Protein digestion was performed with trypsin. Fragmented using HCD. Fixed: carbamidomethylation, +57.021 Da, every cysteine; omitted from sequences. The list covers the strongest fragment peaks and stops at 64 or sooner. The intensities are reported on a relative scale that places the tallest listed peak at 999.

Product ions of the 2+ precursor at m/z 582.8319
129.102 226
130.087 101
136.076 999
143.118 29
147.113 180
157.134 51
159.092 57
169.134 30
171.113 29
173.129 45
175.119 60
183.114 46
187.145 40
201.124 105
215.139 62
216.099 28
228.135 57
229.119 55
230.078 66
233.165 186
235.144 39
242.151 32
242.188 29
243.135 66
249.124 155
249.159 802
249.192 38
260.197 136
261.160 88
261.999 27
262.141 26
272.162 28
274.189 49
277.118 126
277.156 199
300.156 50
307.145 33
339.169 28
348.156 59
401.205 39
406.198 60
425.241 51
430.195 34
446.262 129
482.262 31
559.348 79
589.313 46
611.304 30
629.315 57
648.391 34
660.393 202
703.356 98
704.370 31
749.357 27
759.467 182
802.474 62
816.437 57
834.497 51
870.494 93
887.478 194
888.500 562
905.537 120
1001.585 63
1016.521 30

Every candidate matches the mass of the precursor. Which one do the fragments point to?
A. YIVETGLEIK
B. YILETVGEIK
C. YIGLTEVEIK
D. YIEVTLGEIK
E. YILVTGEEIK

The answer is YIEVTLGEIK, option D. Matched b and y fragment ions: 7 for A, 6 for B, 5 for C, 10 for D and 5 for E.

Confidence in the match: 99%
Fragment annotation: 136.076 immonium Y | 249.159 a2 | 888.500 y8 | 129.102 y1-H2O | 660.393 y6 | 277.156 b2 | 759.467 y7 | 147.113 y1 | 260.197 y2 | 446.262 y4 | 201.124 internal-VT | 130.087 y1-NH3 | 870.494 y8-H2O | 559.348 y5 | 243.135 internal-IE | 1001.585 y9 | 215.139 internal-TL | 406.198 b3 | 229.119 internal-EV | 300.156 internal-LGE | 183.114 internal-VT-H2O | 173.129 internal-VT-CO | 187.145 internal-TL-CO | 401.205 internal-TLGE | 143.118 internal-LG-CO | 242.188 y2-H2O | 171.113 internal-LG | 272.162 internal-TLG